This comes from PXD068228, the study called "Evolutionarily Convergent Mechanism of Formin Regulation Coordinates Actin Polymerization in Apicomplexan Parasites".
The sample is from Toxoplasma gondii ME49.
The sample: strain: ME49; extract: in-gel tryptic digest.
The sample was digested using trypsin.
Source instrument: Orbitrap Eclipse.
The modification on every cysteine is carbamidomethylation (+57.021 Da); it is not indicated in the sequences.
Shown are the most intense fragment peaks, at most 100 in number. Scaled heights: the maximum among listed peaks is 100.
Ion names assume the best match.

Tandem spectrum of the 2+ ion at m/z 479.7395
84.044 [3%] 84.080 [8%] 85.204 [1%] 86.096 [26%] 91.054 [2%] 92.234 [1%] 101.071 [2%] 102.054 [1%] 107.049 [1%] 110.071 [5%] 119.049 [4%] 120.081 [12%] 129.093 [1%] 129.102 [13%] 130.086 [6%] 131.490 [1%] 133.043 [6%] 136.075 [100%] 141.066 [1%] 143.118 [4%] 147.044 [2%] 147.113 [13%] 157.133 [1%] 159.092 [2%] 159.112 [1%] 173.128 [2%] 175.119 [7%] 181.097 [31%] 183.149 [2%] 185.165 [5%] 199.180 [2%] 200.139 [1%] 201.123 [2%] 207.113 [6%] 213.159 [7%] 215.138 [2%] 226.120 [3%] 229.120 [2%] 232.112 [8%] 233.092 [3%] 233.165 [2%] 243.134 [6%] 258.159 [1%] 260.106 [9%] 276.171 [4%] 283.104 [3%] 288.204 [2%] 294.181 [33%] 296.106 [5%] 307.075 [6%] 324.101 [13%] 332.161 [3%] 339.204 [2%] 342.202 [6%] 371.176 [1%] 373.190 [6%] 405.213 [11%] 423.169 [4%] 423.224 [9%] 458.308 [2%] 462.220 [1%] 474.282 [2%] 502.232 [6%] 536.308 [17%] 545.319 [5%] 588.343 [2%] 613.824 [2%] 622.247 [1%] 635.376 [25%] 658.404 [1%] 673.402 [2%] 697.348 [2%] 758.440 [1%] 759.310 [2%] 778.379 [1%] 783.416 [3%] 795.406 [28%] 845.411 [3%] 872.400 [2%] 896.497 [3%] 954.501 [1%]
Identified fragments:
y1 147.113
y2 294.181
y3 423.224
y4 536.308
y5 635.376
y6 795.406
b2 324.101
b3 423.169
y1-18 129.102
y1-17 130.086
y2-18 276.171
y3-18 405.213
y6-17 778.379
a2 296.106
VL-28 internal 185.165
VL internal 213.159
LE-28 internal 215.138
CV-28 internal 232.112
LE internal 243.134
CV internal 260.106
VLE internal 342.202
CVL internal 373.190
CVLE internal 502.232
imm. E-18 84.044
imm. K-17 84.080
imm. L/I 86.096
imm. E 102.054
imm. F 120.081
imm. C(cam) 133.043
imm. Y 136.075
Proposed peptides:
- YCVLEFK [0.99]
Modifications: only the fixed ones | Molecular formula: C45H67N9O12S | Error: +1.5 ppm | Matched intensity: 73% | Backbone bonds with an ion: 6 of 6 | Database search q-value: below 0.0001 | Protein's organism: Toxoplasma gondii | Precursor neutral mass: 957.464 Da | Stretches of unproven order: none